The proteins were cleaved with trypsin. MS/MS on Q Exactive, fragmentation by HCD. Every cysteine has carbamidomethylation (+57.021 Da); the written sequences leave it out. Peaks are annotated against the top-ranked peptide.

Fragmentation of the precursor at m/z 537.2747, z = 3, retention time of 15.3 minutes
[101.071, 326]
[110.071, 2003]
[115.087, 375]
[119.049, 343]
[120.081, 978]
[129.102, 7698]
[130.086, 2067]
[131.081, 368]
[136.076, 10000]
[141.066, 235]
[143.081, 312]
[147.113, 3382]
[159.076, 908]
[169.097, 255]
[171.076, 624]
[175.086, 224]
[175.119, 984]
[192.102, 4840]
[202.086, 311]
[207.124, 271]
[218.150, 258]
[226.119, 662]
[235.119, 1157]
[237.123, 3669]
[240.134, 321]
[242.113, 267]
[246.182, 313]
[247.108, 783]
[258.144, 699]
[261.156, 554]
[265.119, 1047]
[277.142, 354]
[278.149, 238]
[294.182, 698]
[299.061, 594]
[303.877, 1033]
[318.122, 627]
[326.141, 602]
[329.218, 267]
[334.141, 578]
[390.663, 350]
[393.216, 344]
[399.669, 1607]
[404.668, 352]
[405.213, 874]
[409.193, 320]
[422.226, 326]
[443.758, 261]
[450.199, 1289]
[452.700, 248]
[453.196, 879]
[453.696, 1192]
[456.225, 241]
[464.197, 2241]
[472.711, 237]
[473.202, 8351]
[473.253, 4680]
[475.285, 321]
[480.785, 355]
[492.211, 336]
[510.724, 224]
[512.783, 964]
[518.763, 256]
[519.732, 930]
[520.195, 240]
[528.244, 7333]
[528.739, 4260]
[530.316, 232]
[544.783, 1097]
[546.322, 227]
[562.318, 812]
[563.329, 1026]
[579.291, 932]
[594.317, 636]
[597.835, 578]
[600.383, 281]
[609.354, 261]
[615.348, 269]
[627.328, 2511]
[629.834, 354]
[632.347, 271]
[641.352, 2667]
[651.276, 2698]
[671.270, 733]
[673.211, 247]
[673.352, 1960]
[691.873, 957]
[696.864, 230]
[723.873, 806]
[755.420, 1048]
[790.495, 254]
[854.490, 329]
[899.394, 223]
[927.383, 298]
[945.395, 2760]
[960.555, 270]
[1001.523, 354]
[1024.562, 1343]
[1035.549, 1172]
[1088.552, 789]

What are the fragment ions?
immonium H = 110.071, y1-H2O = 129.102, y1-NH3 = 130.086, immonium Y = 136.076, y1 = 147.113, a2 = 237.123, internal-SAV-H2O = 240.134, y2 = 246.182, b2-H2O = 247.108, internal-SAV = 258.144, b2 = 265.119, y3-CH4SO = 329.218, b3-H2O = 334.141, y3 = 393.216, y9-CH4SO++ = 512.783, y9++ = 544.783, y10-CH4SO++ = 562.318, y5-CH4SO = 563.329, y10++ = 594.317, y11-CH4SO++ = 597.835, y5 = 627.328, y11++ = 629.834, y12-CH4SO++ = 641.352, y12++ = 673.352, y13-CH4SO++ = 691.873, y13++ = 723.873, y6 = 755.420, y7-CH4SO = 790.495, y7 = 854.490, y8 = 1001.523, y9-CH4SO = 1024.562, y9 = 1088.552

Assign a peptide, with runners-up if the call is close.
YTSAVSM[Oxidation]VKPHM[Oxidation]VK
Reliability: secure
Alternative assignments: none found

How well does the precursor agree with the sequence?
The theoretical value, m/z 537.2741, yields a relative error of +1.2 ppm.

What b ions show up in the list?
b2.

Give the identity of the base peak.
The ion immonium Y gives the peak at m/z 136.076; it corresponds to the immonium ion of tyrosine.

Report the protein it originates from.
Coenzyme Q-binding protein COQ10 homolog A, mitochondrial (COQ10A, Q96MF6), residues 145 to 158.